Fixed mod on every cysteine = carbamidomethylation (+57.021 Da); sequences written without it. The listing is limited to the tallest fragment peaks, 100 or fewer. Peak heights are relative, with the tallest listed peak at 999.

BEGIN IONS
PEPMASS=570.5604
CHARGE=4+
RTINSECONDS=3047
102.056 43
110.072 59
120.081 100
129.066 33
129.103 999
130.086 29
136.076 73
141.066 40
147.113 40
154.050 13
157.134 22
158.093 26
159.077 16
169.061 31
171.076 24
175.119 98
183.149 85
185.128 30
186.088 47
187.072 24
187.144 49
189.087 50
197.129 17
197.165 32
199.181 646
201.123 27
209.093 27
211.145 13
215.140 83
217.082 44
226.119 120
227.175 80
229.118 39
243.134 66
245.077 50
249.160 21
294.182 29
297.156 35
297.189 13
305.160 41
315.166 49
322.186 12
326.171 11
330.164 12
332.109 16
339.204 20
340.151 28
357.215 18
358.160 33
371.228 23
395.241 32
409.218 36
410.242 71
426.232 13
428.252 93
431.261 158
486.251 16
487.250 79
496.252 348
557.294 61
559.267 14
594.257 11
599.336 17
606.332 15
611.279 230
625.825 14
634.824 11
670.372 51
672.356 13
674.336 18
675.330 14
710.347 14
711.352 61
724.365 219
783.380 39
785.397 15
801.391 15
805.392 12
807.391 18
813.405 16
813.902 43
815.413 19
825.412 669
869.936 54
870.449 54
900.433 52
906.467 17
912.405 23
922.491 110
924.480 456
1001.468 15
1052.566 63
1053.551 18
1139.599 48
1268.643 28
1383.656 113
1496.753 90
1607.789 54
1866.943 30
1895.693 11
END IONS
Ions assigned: imm. E at 102.056; imm. F at 120.081; internal IA-CO at 157.134; y1-NH3 at 158.093; internal AD-CO at 159.077; y1 at 175.119; internal IA at 185.128; internal AD at 187.072; internal TL-CO at 187.144; internal ES-CO at 189.087; internal TL-H2O at 197.129; a2 at 199.181; internal VT at 201.123; internal TL at 215.140; internal ES at 217.082; b2 at 227.175; internal ID at 229.118; internal LE at 243.134; internal DE at 245.077; y2-NH3 at 305.160; internal ADK at 315.166; y2 at 322.186; internal TLD at 330.164; internal DES at 332.109; internal EID-H2O at 340.151; internal DKL at 357.215; internal EID at 358.160; internal KLE at 371.228; y3 at 409.218; internal IADK at 428.252; internal DKLE at 486.251; y4 at 496.252; y5-NH3 at 594.257; y5 at 611.279; y11-H2O++ at 625.825; y11++ at 634.824; y6 at 724.365; y7-H2O at 807.391; y14++ at 813.405; y7 at 825.412; y15++ at 869.936; y8-H2O at 906.467; y8 at 924.480; y9 at 1052.566; y10 at 1139.599; y11 at 1268.643; y12 at 1383.656; y13 at 1496.753; y14-H2O at 1607.789
Leading candidate: LIADKLEIDESKVTLDSSFR - 99%
Chemical formula: C100H167N25O35
Calculated monoisotopic mass: 2278.2056 Da
Precursor mass error: +3.0 ppm
Explained intensity: 60%
Backbone bonds with an ion: 16 of 19
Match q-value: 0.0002
From protein: Acyl carrier protein (acpP, S6A1P2)
Precursor neutral mass: 2278.212 Da
Stretches of unproven order: A3-K5

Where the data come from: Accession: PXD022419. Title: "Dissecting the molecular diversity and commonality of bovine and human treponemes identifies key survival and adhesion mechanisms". Experimental condition: organism: Treponema pedis; material: cell pellet. Proteins were digested with trypsin. Spectra from Q Exactive.